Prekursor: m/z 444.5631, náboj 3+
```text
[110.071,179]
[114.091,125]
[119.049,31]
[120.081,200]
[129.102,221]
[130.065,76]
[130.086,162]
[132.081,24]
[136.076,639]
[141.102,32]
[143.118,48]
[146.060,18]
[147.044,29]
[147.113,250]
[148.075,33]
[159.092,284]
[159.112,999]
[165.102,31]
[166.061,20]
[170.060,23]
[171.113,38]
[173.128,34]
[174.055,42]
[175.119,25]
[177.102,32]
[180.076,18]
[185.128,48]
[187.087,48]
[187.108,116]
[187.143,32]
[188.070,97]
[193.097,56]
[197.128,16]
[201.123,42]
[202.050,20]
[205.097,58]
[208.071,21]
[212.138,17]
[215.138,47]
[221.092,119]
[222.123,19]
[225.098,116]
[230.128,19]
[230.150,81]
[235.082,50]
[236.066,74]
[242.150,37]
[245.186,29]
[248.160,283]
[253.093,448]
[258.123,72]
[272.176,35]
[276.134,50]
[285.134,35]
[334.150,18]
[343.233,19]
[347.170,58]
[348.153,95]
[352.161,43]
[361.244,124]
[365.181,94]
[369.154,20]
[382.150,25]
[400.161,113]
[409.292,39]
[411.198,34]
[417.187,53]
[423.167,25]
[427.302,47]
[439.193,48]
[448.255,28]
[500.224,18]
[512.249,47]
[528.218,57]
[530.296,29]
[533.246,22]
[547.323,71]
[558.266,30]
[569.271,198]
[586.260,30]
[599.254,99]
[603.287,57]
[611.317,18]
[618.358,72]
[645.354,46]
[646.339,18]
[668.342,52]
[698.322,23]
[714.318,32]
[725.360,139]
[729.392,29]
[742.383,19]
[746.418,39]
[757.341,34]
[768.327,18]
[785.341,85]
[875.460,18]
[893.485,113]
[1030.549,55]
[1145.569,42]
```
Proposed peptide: SVDHFQAWLTK
Match confidence: 99%
Mods: none
Molecular formula: C62H90N16O17
Calculated monoisotopic mass: 1330.6670 Da
Share of listed intensity explained: 58%
Cleavages seen: 9 of 10
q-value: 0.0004
Precursor neutral mass: 1330.667 Da
Peak annotations: 147.11 -> y1; 248.16 -> y2; 361.24 -> y3; 547.32 -> y4; 618.36 -> y5; 746.42 -> y6; 893.49 -> y7; 1030.55 -> y8; 1145.57 -> y9; 187.11 -> b2; 439.19 -> b4; 586.26 -> b5; 714.32 -> b6; 129.10 -> y1-18; 130.09 -> y1-17; 230.15 -> y2-18; 343.23 -> y3-18; 530.30 -> y4-17; 729.39 -> y6-17; 768.33 -> b7-17; 159.11 -> a2; 411.20 -> a4; 558.27 -> a5; 187.14 -> LT-28 internal; 197.13 -> LT-18 internal; 215.14 -> LT internal; 225.10 -> DH-28 internal; 230.13 -> AW-28 internal; 253.09 -> DH internal; 258.12 -> AW internal; 276.13 -> FQ internal; 285.13 -> HF internal; 347.17 -> FQA internal; 352.16 -> VDH internal; 400.16 -> DHF internal; 528.22 -> DHFQ internal; 533.25 -> FQAW internal; 110.07 -> imm. H; 120.08 -> imm. F; 159.09 -> imm. W

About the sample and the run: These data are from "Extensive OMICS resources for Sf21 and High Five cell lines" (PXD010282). Species in the dataset: Spodoptera frugiperda and Trichoplusia ni. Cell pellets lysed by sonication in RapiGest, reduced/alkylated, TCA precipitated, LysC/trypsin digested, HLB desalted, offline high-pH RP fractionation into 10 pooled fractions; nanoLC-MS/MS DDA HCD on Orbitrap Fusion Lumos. Recorded for this sample: strain: Sf21; material: cells; extract: tryptic peptides, high pH reversed-phase prefractionated; method: MaxQuant Andromeda peak list, HCD FTMS. Proteins were cut into peptides with trypsin. These are deconvoluted peaks, so an ion of higher charge, the precursor included, can appear at its 1+ m/z.